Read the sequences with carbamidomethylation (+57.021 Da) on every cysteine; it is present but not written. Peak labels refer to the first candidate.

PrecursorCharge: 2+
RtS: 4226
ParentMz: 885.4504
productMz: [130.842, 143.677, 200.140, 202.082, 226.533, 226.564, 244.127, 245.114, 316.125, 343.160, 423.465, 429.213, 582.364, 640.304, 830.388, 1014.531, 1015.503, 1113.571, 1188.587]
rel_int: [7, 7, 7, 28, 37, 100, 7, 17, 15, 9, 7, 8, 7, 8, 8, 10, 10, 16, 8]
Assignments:
202.08 → b2
245.11 → y2
316.13 → b3
343.16 → internal-IND
429.21 → b4
640.30 → b6-17
830.39 → y7
1113.57 → y10
Proposed peptides:
- NSNIEVVAINDLDKPE (fairly high, 90%)
Modifications: none
Chemical formula: C75H124N20O29
Mass error: +1.1 ppm
Source protein: Glyceraldehyde-3-phosphate dehydrogenase (SAMN02745226_01588, A0A1M7T5U4)
Position in protein: 23-38
Neutral mass: 1768.886 Da
Specificity: one end was not made by the enzyme
Residues whose order the peaks leave open: N1-S2, E5-V6, V7-I9, N10-K14, P15-E16

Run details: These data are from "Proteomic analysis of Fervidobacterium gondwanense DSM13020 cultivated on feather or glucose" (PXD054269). The sample analysed here came from Fervidobacterium gondwanense DSM 13020. Experimental condition: strain: DSM 13020; genome: CP126501. Proteins were proteolysed with trypsin. Tandem mass spectra were obtained on Orbitrap Exploris 480.